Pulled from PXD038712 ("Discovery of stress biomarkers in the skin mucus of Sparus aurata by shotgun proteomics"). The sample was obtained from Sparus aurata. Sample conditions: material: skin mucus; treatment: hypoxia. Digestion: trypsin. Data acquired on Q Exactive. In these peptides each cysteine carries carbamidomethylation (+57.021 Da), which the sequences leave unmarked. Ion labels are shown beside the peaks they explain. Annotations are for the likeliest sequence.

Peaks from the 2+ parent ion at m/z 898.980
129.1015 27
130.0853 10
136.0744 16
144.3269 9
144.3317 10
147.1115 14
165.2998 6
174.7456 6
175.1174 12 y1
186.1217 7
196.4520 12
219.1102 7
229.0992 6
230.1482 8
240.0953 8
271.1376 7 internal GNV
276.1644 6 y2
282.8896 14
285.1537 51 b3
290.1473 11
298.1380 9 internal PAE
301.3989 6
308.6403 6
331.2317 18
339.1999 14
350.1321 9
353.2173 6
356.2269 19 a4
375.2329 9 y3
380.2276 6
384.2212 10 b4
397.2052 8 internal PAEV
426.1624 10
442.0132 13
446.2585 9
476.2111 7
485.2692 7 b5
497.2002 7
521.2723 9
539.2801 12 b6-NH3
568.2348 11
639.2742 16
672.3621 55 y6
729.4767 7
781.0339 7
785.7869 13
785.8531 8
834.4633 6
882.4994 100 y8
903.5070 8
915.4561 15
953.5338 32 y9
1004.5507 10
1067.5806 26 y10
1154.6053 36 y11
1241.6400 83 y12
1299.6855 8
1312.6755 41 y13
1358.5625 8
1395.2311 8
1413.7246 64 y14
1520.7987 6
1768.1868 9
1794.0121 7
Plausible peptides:
1. LGNVTASSNAPLPAEVTR: confident, 99%
Modifications: none
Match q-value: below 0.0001
Protein match: Gamma-tubulin complex component (TUBGCP2, A0A671YKP2)
Organism: Sparus aurata
Neutral mass: 1795.945 Da